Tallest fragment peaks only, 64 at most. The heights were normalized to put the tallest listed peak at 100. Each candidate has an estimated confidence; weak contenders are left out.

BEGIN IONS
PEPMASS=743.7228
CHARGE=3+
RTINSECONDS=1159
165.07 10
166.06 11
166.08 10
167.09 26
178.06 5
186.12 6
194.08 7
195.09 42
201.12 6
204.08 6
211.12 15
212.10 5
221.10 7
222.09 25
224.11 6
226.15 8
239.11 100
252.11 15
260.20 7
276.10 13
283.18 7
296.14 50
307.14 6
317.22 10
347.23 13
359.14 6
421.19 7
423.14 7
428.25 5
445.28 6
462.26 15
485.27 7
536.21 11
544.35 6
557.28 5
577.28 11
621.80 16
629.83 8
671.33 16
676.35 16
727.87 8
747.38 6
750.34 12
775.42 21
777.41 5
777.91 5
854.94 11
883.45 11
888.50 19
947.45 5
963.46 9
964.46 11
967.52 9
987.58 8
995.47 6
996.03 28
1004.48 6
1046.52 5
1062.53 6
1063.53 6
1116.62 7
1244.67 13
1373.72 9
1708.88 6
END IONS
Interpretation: THPK(cam)PTHEGAEVIVVDDSIK, probability 0.60; alternatively THPKPTH(cam)EGAEVIVVDDSIK, probability 0.10
The doubt is over which residue is modified.
Measured neutral mass: 2228.147 Da
Peak labels for the leading candidate: int(SI) at 201.12, a2 at 211.12, b2-18 at 221.10, b2 at 239.11, y2 at 260.20, int(PK(cam)) at 283.18, y3 at 347.23, y4 at 462.26, b10^2+ at 557.28, y5 at 577.28, b11^2+ at 621.80, b12^2+ at 671.33, y6 at 676.35, b13^2+ at 727.87, y14-17^2+ at 747.38, y7 at 775.42, b14^2+ at 777.41, b14^2+ 13C at 777.91, y16^2+ at 854.94, y8 at 888.50, y18^2+ at 996.03, y10 at 1116.62, y12 at 1244.67, y13 at 1373.72, y16 at 1708.88

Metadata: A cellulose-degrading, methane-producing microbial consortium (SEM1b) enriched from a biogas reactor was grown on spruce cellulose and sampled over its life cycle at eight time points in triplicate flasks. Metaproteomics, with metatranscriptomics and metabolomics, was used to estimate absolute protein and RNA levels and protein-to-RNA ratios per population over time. Sample details: organism: SEM1b microbial consortium (Ruminiclostridium thermocellum, Coprothermobacter proteolyticus, Methanothermobacter thermautotrophicus and others); material: cells from culture; medium: spruce cellulose medium; time: 23 h. The peptides come from proteins digested with trypsin. The instrument in this experiment was Q Exactive; ions were fragmented by HCD.